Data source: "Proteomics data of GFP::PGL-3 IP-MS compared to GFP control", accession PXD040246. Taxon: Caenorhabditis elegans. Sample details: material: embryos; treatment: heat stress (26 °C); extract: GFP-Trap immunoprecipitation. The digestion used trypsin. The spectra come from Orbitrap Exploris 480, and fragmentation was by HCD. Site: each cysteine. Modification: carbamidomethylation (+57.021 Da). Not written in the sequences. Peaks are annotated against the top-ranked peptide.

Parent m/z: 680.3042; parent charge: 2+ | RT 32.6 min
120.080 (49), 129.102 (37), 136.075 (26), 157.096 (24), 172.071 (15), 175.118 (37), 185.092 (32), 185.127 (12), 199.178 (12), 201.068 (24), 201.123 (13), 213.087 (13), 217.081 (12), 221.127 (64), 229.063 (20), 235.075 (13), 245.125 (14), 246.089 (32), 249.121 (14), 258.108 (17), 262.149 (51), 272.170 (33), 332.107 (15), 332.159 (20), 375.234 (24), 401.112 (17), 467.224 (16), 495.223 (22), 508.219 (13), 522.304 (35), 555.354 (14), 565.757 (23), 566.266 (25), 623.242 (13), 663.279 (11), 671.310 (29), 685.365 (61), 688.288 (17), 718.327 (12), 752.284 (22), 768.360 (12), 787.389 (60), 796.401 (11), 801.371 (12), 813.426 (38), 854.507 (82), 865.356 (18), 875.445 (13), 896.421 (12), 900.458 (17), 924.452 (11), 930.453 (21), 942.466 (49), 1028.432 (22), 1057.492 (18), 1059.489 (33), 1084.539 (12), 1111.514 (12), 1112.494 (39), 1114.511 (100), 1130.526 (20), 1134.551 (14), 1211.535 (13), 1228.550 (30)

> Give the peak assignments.
175.118: y1 +R
262.149: y2 +S
375.234: y3 +I
522.304: y4 +F
685.365: y5 +Y
813.426: y6 +Q
942.466: y7 +E
1057.492: y8 +D
1114.511: y9 +G
1228.550: y10 +N
246.089: b2 +MN
245.125: y2-NH3
796.401: y6-NH3
924.452: y7-H2O
1211.535: y10-NH3
229.063: b2-NH3
401.112: b4-NH3
172.071: internal NG
201.123: internal IS
258.108: internal EQ
120.080: imm F
136.075: imm Y

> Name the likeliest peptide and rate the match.
MNGDEQYFISR (firm)

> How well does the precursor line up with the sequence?
Theoretical m/z 680.3035; mass error +1.0 ppm.

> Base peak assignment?
The peak at m/z 1114.511 is the ion y9, which here means the last 9 residues (GDEQYFISR), charge 1+.

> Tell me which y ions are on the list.
y1, y2, y3, y4, y5, y6, y7, y8, y9 and y10.